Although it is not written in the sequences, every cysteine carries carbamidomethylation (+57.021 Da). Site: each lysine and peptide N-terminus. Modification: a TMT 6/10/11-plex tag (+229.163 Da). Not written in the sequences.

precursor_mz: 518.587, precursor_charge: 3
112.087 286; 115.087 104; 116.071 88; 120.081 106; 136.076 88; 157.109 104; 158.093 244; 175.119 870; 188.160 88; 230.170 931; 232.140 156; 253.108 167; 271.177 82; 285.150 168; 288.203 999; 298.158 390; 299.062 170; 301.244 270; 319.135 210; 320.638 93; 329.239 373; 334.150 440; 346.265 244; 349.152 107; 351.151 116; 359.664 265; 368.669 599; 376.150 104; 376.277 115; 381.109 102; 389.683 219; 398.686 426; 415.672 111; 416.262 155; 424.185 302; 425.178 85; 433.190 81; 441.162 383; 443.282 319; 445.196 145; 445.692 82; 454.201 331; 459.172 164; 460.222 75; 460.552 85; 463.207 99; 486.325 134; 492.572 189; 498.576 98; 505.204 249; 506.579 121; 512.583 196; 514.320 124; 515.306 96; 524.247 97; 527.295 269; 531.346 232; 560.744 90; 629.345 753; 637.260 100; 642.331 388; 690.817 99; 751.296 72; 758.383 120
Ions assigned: [(175.12, "y1 +R"), (232.14, "y2 +G"), (416.26, "y4 +AL"), (320.64, "y6^2+ +GE(+37.95)"), (349.15, "y7^2+ +G"), (398.69, "y8^2+ +V"), (463.21, "y9^2+ +E"), (329.24, "b1 +V"), (443.28, "b2 +N"), (514.32, "b3 +A"), (629.35, "b4 +D"), (758.38, "b5 +E"), (157.11, "y1-H2O"), (158.09, "y1-NH3"), (389.68, "y8-H2O^2+"), (454.20, "y9-H2O^2+"), (301.24, "a1"), (486.33, "a3"), (512.58, "parent-H2O^3+"), (381.11, "internal VGGE(+37.95)"), (112.09, "Imm-R-NH3"), (230.17, "cleaved tag")]
Possible sequences:
* VNADEVGGEALGR + a calcium ion in place of two protons (+37.947 Da) (site open) 90%
Observed mass: 1552.739 Da

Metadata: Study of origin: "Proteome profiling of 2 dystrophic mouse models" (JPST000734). The sample comes from Mus musculus. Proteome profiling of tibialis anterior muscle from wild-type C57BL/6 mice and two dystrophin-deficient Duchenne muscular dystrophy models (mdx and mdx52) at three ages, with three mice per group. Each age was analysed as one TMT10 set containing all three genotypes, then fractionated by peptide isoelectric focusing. The sample: strain: C57BL/6 background; material: tibialis anterior muscle; health: mixed: healthy and Duchenne muscular dystrophy models; multiplexed genotypes: wild type, mdx, mdx52 (3 mice each); fraction: IEF fraction 23. The proteins had been digested by trypsin. Acquisition details: instrument Q Exactive, fragmentation HCD.